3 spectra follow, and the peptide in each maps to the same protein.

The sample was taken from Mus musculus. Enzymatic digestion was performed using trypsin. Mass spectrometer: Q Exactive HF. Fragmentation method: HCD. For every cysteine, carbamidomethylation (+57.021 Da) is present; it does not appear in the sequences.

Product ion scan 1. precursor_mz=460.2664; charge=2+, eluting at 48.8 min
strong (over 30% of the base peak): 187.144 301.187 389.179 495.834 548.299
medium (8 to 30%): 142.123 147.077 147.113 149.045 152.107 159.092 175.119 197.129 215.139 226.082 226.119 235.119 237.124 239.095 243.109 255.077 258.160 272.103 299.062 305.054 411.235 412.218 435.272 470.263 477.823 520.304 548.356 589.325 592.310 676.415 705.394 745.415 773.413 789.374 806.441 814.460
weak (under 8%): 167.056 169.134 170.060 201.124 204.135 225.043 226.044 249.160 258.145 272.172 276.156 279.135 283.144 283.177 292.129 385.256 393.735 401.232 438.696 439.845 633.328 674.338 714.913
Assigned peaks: y1 = 147.113 | y2 = 204.135 | y3 = 301.187 | y5 = 592.310 | y6 = 705.394 | y7 = 806.441 | b2 = 215.139 | b7 = 773.413 | y3-H2O = 283.177 | y4-H2O = 411.235 | y4-NH3 = 412.218 | b2-H2O = 197.129 | a2 = 187.144
Peptide matches:
#1 LTLYQPGK - 99%

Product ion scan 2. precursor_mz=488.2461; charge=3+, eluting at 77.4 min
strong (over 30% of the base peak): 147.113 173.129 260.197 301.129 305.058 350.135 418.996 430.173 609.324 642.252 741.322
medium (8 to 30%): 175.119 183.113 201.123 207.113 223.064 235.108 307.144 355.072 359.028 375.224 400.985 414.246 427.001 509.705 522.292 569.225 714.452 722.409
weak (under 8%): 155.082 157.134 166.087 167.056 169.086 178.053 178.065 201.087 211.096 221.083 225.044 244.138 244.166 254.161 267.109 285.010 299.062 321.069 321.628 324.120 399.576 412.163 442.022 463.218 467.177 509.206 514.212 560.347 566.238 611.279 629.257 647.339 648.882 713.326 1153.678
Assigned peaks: y1 = 147.113 | y2 = 260.197 | y3 = 375.224 | y4 = 522.292 | y5 = 609.324 | y6 = 722.409 | b2 = 301.129 | b3 = 430.173 | b5 = 642.252 | b5++ = 321.628 | b6 = 741.322 | b3-H2O = 412.163 | a6 = 713.326 | int(IS-CO) = 173.129 | int(IS-H2O) = 183.113 | int(IS) = 201.123 | int(SF-CO) = 207.113 | int(SF) = 235.108 | int(HE) = 267.109 | int(SFD) = 350.135 | int(ISFD) = 463.218
Peptide matches:
#1 YHEPDVISFDLK - 99%

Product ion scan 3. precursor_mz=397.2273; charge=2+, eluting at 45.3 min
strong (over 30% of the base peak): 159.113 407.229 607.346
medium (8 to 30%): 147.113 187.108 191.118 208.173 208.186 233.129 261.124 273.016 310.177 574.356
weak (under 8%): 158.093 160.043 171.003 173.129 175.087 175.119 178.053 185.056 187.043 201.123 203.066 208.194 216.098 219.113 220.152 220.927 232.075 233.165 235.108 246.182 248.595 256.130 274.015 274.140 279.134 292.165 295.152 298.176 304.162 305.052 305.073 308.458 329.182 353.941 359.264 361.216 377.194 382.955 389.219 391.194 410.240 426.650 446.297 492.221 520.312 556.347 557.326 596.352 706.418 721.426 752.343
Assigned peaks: y1 = 147.113 | y2 = 310.177 | y3 = 407.229 | y4 = 520.312 | y5 = 607.346 | y6 = 706.418 | b2 = 187.108 | b3 = 274.140 | y2-H2O = 292.165 | y3-H2O = 389.219 | b3-H2O = 256.130 | a2 = 159.113 | int(SL-CO) = 173.129 | int(SL) = 201.123 | int(PY-CO) = 233.129 | int(PY) = 261.124 | int(SLP) = 298.176
Peptide matches:
#1 SVSLPYK - 99%

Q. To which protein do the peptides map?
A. Contactin-associated protein-like 4 (Cntnap4, Q99P47).

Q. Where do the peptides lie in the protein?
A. SVSLPYK (323-329), LTLYQPGK (432-439), YHEPDVISFDLK (1087-1098).

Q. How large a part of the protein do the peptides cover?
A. Coverage by residue: 27 of 1310 (2%).